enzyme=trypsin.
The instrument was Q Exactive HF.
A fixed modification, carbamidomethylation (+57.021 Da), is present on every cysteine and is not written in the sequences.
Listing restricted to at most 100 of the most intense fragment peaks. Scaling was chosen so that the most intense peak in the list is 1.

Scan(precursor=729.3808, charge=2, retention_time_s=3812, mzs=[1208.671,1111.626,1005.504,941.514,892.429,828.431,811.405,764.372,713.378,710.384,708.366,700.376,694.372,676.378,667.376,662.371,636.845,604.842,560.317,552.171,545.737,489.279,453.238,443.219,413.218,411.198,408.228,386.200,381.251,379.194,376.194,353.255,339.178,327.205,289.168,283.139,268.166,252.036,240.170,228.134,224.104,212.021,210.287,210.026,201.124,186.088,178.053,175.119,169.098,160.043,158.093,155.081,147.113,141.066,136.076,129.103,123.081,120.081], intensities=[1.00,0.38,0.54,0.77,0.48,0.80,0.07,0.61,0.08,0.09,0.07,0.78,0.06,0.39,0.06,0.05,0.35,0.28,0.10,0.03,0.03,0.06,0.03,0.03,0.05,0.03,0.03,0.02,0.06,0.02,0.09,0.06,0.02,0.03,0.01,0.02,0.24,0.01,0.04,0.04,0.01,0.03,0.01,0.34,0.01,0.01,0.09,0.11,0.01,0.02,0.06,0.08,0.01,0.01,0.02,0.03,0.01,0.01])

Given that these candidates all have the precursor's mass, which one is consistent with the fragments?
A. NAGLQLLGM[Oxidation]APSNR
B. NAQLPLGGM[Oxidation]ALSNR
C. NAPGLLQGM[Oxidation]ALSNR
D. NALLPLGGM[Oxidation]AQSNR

Choice C (NAPGLLQGM[Oxidation]ALSNR).

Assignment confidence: very high
Assigned peaks: y12-CH4SO (1208.67), y8-CH4SO (828.43), y7-CH4SO (700.38), y9-CH4SO (941.51), y7 (764.37), y9 (1005.50), y8 (892.43), b7-H2O (676.38), y11-CH4SO (1111.63), y12^2+ (636.85), y12-CH4SO^2+ (604.84), int PGL (268.17), y1 (175.12), y5 (560.32), y3 (376.19), int PGLL (381.25), a2 (158.09), y4 (489.28), b5 (453.24), b3 (283.14), b2 (186.09)